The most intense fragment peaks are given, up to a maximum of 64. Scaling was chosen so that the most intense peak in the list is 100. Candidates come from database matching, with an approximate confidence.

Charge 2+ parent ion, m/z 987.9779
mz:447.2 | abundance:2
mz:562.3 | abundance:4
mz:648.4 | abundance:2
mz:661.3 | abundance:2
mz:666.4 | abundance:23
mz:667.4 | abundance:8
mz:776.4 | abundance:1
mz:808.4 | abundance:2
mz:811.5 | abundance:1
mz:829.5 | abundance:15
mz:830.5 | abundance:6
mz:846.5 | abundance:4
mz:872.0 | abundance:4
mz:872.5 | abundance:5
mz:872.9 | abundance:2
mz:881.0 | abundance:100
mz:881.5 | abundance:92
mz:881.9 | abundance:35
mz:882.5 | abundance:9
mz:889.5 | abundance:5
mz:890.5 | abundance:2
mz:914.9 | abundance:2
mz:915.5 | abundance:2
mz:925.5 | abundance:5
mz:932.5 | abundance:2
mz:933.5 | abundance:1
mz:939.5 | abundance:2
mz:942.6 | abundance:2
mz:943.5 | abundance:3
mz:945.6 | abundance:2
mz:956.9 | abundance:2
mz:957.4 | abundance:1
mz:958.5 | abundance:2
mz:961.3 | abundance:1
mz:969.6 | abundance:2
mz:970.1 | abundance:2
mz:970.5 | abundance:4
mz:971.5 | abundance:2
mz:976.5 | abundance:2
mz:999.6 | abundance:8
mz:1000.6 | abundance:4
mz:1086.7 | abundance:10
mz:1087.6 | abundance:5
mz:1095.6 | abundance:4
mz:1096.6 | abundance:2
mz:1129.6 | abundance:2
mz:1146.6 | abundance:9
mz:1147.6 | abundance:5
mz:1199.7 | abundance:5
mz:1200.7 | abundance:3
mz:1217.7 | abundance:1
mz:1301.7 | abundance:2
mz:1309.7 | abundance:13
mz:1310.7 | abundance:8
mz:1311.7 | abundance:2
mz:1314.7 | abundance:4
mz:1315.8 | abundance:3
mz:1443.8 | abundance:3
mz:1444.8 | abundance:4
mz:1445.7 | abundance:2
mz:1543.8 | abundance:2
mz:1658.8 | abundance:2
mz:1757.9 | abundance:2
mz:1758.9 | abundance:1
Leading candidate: VDPGYEDLSGLYPHDVAK (99%)
Molecular formula: C89H131N21O30
Monoisotopic mass: 1973.9371 Da
Intensity explained: 57%
Bond coverage: 12 of 17
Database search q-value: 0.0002
Neutral mass: 1973.941 Da
Order not fixed by the main ion series: V1-D2, P3-Y5, P13-H14, A17-K18
Explained peaks: b(6) = 661.3; y(6) = 666.4; y(6) iso1 = 667.4; y(7) = 829.5; y(7) iso1 = 830.5; y(16)-H2O++ = 872.0; y(16)++ = 881.0; b(8) = 889.5; b(8) iso1 = 890.5; y(8)-NH3 = 925.5; y(8) = 942.6; b(9)-H2O = 958.5; b(9) = 976.5; y(9) = 999.6; y(9) iso1 = 1000.6; y(10) = 1086.7; y(10) iso1 = 1087.6; b(11)-NH3 = 1129.6; b(11) = 1146.6; b(11) iso1 = 1147.6; y(11) = 1199.7; y(11) iso1 = 1200.7; b(12) = 1309.7; b(12) iso1 = 1310.7; y(12) = 1314.7; y(12) iso1 = 1315.8; y(13) = 1443.8; b(14) = 1543.8; b(15) = 1658.8; b(16) = 1757.9; b(16) iso1 = 1758.9

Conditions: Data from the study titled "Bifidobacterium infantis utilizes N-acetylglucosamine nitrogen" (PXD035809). Species in the dataset: Bifidobacterium longum subsp. infantis and Bifidobacterium longum subsp. infantis ATCC 15697 = JCM 1222 = DSM 20088. Recorded for this sample: strain: ATCC 15697 (UMA 272); material: cells; medium: modified MRS with L-cysteine 0.03% only; time: mid-exponential phase. Digested with trypsin. Recorded on Orbitrap Fusion. Low-resolution MS/MS; allow 0.5 m/z on fragment masses.